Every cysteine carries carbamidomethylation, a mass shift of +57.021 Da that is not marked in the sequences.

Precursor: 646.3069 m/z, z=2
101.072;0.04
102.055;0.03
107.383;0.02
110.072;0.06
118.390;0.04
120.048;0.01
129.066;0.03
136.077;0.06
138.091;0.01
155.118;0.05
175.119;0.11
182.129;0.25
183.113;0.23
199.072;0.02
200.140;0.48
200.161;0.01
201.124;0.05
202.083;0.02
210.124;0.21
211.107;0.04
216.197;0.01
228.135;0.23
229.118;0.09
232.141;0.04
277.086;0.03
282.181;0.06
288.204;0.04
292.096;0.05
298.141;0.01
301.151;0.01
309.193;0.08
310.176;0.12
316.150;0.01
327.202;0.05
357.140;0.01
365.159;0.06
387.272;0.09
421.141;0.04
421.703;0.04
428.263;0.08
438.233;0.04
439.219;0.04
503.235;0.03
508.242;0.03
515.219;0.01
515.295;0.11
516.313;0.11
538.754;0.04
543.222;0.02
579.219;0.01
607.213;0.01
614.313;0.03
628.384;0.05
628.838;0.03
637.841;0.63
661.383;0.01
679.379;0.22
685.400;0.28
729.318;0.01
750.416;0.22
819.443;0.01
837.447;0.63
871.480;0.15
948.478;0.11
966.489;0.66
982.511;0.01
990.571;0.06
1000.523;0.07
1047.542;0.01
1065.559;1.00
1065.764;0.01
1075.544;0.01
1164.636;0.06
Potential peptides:
- SGM[+15.9949]EWGLSPVGR | good
Mods: oxidation on M3 | Elemental formula: C55H86N16O18S | Calculated mass: 1290.6027 Da | Precursor error: -2.6 ppm | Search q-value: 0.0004 | Source protein: Cytochrome c oxidase subunit 7B, mitochondrial (COX7B, A0A8V0YNA8) | Protein positions: 68-79 | Taxon: Gallus gallus | Precursor neutral mass: 1290.599 Da
Matched peaks: [(685.400, "y7"), (871.480, "y8"), (175.119, "y1"), (515.295, "y5"), (428.263, "y4"), (1000.523, "y9"), (292.096, "b3"), (628.384, "y6"), (421.141, "b4"), (232.141, "y2"), (102.055, "E immonium"), (543.222, "b5-CH4SO"), (982.511, "y9-H2O"), (357.140, "b4-CH4SO")]
Another precursor seems to contribute: QVVESAYEVIR, charge 2, m/z 646.84; its peaks: b2 228.135, y2 288.204, b3 327.202, y3 387.272, y4 516.313, b6 614.313, y5 679.379, y6 750.416, y7 837.447, y8 966.489, y9 1065.559, y10 1164.636

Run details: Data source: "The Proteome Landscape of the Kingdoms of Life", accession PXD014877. Automated in-StageTip (PreOmics iST) lysis, reduction and alkylation at 95 °C, trypsin/LysC digestion; eukaryotic peptides fractionated into 8 high-pH reversed-phase fractions; nanoLC on uPAC micropillar columns, label-free DDA on Q Exactive HF-X. Digestion of the proteins employed trypsin. Precursor fragmentation: HCD.